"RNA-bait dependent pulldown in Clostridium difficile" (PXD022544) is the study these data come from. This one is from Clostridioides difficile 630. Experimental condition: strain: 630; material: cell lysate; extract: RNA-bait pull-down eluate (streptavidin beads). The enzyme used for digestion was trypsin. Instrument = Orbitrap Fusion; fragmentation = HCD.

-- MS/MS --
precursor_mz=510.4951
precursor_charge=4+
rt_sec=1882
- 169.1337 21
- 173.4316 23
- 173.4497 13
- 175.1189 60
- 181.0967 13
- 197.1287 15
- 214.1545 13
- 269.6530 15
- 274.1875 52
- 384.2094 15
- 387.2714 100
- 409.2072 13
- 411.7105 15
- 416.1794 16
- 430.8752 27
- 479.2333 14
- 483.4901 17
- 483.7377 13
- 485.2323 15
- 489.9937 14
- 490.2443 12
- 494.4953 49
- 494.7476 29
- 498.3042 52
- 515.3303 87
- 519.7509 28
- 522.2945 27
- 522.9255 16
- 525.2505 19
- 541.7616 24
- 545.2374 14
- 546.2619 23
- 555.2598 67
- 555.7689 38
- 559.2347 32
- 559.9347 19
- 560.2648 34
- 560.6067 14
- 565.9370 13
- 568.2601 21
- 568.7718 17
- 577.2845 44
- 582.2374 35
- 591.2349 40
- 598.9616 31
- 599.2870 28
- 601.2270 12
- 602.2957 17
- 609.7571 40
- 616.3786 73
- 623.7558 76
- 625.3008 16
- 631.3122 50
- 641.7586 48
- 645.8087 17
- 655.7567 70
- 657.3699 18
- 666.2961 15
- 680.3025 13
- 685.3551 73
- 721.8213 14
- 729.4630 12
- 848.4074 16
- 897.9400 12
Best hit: M(+15.99)PVELYHAGEEITQLVR and a calcium ion in place of two protons (+37.947 Da), position not fixed by the fragments - 75% / MP(+15.99)VELYHAGEEITQLVR + a calcium ion in place of two protons (+37.947 Da) (site open) - 15%
The peaks do not settle the modification site.
Source protein: Polyribonucleotide nucleotidyltransferase (pnp, Q18BI4) | Position in protein: 231-247 | Precursor neutral mass: 2037.951 Da
Assignments for the leading candidate:
ion	m/z
y(1)+	175.1189
y(2)+	274.1875
y(3)+	387.2714
y(4)+	515.3303
y(5)+	616.3786
y(6)+	729.4630
y(9)++	541.7616
y(10)++	577.2845
y(11)++	645.8087
y(11)+++	430.8752
y(12)+++	485.2323
y(13)+++	522.9255
y(14)++	848.4074
y(14)+++	565.9370
y(15)++	897.9400
y(15)+++	598.9616
y(16)+++	631.3122
b(8)++	479.2333
b(11)++	655.7567
y(4)-NH3+	498.3042
y(10)-NH3++	568.7718
b(2)-CH4SO+	181.0967
b(4)-CH4SO+	409.2072
b(5)-CH4SO+	522.2945
b(6)-CH4SO+	685.3551
precursor-CH4SO++++	494.4953
internal-PV-CO	169.1337
internal-PV	197.1287
precursor-CH4SO++++ iso1	494.7476